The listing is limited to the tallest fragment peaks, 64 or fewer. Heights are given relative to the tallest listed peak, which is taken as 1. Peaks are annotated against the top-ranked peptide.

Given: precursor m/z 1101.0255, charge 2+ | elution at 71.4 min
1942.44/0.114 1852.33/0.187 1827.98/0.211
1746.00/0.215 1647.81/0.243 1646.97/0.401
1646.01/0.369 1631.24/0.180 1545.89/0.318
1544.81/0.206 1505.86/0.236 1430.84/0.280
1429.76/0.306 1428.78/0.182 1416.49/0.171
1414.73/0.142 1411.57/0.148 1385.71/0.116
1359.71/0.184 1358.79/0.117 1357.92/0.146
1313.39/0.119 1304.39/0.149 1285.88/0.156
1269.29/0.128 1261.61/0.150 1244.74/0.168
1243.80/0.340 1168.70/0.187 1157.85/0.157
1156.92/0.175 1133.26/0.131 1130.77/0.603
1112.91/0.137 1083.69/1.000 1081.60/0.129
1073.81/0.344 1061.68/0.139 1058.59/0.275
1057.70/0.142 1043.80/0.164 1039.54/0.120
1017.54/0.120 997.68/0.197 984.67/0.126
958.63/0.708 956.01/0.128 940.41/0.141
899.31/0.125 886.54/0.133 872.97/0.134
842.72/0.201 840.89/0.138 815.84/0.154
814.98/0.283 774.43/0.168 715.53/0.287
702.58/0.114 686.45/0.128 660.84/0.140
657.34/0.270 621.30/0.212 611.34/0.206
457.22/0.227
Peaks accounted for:
- y6, 702.58
- y10, 1130.77
- y11, 1243.80
- y13, 1429.76
- y13²⁺, 715.53
- y14, 1544.81
- y15, 1646.01
- y16²⁺, 872.97
- b4, 457.22
- b6, 657.34
- b9, 958.63
- b17, 1827.98
- y9-H2O, 997.68
- b9-H2O, 940.41
- b11-H2O, 1168.70
- y11+i, 1244.74
- y13+i, 1430.84
- y15+i, 1646.97
Peptide: (pyro)-QDTEVTDADIDAEIKAELNK 0.99
Mass error: -0.8 ppm
Matched intensity: 38%
Cleavages seen: 8 of 19
Source protein: Trigger factor (tig, A0A1M6FL79)
Position in protein: 129-148
Taxon: Butyrivibrio fibrisolvens
Order taken from the database: Q1-E4, A8-D9, D11-I14, K15-E17, L18-K20

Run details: Proteins were subjected to digestion with trypsin. Peptide fragmentation: CID. The fragment scans are low resolution (about ±0.5 m/z).